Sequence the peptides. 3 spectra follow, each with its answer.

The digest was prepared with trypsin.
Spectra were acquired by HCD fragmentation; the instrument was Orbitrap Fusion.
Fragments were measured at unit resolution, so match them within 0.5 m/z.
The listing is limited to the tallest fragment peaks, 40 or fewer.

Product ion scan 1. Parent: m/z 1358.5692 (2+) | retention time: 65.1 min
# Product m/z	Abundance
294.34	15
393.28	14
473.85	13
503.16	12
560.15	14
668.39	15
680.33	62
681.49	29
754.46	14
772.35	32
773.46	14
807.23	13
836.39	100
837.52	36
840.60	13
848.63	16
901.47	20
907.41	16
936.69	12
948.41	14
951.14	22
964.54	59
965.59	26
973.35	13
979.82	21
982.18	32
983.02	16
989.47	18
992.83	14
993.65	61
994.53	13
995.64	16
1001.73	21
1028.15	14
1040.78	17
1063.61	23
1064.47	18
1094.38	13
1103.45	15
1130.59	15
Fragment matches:
y2 +M[+15.9949]K: 294.34
y3 +V: 393.28
y6 +CGD: 668.39
y8 +PA: 836.39
y9 +A: 907.41
y10 +G: 964.54
y11 +V: 1063.61
b8: 848.63
y8+i: 837.52
y10+i: 965.59
Peptide matches:
#1 NVGSFDNNDENVGSGM[+15.9949]VGAPACGDVM[+15.9949]K [90%]

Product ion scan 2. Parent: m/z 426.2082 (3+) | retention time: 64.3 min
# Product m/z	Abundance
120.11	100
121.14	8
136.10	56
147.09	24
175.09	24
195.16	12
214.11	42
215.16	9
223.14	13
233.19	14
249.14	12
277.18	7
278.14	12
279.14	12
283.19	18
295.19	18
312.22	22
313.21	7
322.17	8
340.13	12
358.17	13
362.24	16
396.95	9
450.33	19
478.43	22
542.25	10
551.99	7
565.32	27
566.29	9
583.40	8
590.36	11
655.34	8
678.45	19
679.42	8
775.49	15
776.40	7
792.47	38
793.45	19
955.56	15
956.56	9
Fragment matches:
y3 +KFR: 450.33
y4 +D: 565.32
y4^2: 283.19
y5 +L: 678.45
y5^2: 340.13
y6 +N: 792.47
y6^2: 396.95
y6-17: 775.49
a2: 147.09
b2 or y1: 175.09
y7^2 or b8^2: 478.43
y7 or b8: 955.56
immonium F: 120.11
immonium Y: 136.10
y4+i: 566.29
y5+i: 679.42
y6-17+i: 776.40
y6+i: 793.45
Peptide matches:
#1 ACFYNLDKFR [90%]

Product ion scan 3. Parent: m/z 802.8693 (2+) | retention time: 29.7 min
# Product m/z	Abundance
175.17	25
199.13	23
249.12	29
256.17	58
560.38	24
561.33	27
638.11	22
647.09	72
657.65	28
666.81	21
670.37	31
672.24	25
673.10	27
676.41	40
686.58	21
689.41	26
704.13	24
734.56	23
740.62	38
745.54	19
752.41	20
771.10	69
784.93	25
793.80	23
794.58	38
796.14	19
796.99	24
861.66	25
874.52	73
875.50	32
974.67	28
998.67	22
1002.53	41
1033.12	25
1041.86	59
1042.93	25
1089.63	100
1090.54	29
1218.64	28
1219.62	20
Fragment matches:
y1 +R: 175.17
y4 +QEE: 561.33
y5 +Q: 689.41
y7 +GQ: 874.52
y8 +Q: 1002.53
y9 +S: 1089.63
y10 +E: 1218.64
b3 +AAL: 256.17
p-18^2: 793.80
y7+i: 875.50
y9+i: 1090.54
y10+i: 1219.62
Peptide matches:
#1 AALMESQGQQQEER [99%]